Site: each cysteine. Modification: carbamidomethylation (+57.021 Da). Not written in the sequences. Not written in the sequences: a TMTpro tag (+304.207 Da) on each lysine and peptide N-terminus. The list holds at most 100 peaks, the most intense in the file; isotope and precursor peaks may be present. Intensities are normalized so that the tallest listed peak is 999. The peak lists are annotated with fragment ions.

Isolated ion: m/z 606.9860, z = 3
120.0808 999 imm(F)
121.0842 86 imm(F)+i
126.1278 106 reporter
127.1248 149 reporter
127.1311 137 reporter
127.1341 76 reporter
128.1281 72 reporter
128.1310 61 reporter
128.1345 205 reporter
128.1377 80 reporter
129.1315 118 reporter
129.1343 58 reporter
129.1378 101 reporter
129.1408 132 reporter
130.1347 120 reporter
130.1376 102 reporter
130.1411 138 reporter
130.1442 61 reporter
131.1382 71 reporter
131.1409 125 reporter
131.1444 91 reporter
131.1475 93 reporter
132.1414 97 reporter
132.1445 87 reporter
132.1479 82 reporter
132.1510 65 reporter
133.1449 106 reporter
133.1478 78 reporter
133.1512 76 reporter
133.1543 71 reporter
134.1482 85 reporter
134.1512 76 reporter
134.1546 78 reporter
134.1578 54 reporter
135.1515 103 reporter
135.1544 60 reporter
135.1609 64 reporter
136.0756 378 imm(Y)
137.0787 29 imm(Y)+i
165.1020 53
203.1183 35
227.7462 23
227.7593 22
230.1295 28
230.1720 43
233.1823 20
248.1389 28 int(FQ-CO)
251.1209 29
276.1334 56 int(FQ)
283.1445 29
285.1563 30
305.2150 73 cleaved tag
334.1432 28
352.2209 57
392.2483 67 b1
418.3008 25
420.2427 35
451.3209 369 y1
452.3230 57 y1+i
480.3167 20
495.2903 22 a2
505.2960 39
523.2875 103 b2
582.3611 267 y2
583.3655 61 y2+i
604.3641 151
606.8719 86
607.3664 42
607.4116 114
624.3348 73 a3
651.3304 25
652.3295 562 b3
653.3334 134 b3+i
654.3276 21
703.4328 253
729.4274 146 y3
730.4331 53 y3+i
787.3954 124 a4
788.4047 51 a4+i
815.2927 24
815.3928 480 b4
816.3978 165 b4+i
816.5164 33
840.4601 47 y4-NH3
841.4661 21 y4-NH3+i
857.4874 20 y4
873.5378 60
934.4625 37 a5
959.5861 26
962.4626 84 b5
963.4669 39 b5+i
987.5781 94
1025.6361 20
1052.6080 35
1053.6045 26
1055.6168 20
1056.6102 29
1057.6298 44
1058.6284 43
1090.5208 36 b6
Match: SMEYFQFMK, very strong
Chemical formula: C72[13C]14H129N13[15N]4O21S2; Theoretical neutral mass: 1817.9341 Da; Precursor mass error: +1.1 ppm; Cleavages seen: 8 of 8; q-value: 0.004; Species: Homo sapiens; Termini: one end was not made by the enzyme; Residues the ladder does not order: none

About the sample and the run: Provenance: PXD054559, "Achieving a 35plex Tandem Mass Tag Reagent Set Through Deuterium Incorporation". Organism: Homo sapiens. Conditions of this sample: material: cells. Protein digestion was performed with trypsin. Note that fragmentation was by HCD.